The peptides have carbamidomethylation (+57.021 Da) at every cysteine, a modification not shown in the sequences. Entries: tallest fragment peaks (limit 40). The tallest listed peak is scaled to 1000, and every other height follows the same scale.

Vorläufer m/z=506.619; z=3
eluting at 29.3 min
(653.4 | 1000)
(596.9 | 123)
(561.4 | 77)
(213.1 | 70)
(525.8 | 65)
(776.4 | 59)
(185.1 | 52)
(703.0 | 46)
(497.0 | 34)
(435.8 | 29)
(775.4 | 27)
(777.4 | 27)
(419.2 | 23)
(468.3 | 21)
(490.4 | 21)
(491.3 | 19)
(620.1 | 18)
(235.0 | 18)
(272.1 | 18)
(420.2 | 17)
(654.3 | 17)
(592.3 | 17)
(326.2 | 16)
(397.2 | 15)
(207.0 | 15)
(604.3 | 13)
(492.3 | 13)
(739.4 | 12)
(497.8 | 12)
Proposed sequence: IVLAAGGTREDFLR
Confidence in the match: 99%
Modifications: none | Elemental formula: C67H112N20O20 | Calculated monoisotopic mass: 1516.8362 Da | Cleavages seen: 5 of 13 | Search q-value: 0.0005 | Source protein: Probable M18 family aminopeptidase 2 (apeB, P9WHT1) | Protein positions: 286-299 | Precursor neutral mass: 1516.835 Da | Stretches of unproven order: G6-R14
Fragment matches:
ion	m/z
a2	185.1
b2	213.1
b5	468.3
y9^2	525.8
y10^2	561.4
y11^2	596.9
y12^2	653.4
y13^2	703.0

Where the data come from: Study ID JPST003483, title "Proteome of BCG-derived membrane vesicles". Sample origin: Mycobacterium tuberculosis variant bovis BCG. Recorded for this sample: strain: BCG; material: membrane vesicles; extract: SDS-PAGE in-gel tryptic digest. The digesting enzyme was trypsin. Acquisition instrument: LTQ Orbitrap Velos Pro. MS2 resolution: low (0.5 m/z tolerance).